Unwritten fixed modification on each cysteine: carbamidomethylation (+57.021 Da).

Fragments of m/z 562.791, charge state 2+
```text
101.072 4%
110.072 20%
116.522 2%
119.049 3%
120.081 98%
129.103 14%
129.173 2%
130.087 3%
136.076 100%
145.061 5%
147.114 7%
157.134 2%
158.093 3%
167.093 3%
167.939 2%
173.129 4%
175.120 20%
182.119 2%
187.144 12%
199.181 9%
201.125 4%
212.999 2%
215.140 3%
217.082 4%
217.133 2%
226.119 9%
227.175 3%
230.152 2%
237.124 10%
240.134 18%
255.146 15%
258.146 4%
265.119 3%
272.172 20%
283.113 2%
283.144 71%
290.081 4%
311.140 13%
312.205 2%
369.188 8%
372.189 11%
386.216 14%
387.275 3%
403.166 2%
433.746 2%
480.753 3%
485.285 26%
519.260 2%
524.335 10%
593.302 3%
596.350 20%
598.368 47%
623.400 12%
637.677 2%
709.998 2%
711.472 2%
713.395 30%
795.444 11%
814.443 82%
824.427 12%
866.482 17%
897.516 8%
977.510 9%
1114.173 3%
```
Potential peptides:
1. FYTDLVNPR (very high)
Modified residues: none | Elemental formula: C52H77N13O15 | Calculated mass: 1123.5662 Da | Matched intensity: 68% | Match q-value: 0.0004 | Taxon: Homo sapiens | Neutral mass: 1123.567 Da | Cleavage: one end was not made by the enzyme
Matched peaks:
- imm F, 120.081
- imm Y, 136.076
- y1-NH3, 158.093
- y1, 175.120
- int(TD), 217.082
- int(YT-CO), 237.124
- y2-NH3, 255.146
- int(YT), 265.119
- y2, 272.172
- a2, 283.144
- b2, 311.140
- y3-NH3, 369.188
- y3, 386.216
- y4, 485.285
- y5, 598.368
- y6, 713.395
- y7, 814.443
- y8, 977.510

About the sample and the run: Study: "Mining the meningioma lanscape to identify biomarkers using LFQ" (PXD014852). Sample organism: Homo sapiens. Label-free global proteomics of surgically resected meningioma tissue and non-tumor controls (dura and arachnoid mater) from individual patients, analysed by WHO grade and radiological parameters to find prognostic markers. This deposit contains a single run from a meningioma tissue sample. Recorded for this sample: material: brain tumor tissue; clinical group: meningioma. Proteins were digested with trypsin. MS2 spectra: HCD, acquired on Q Exactive.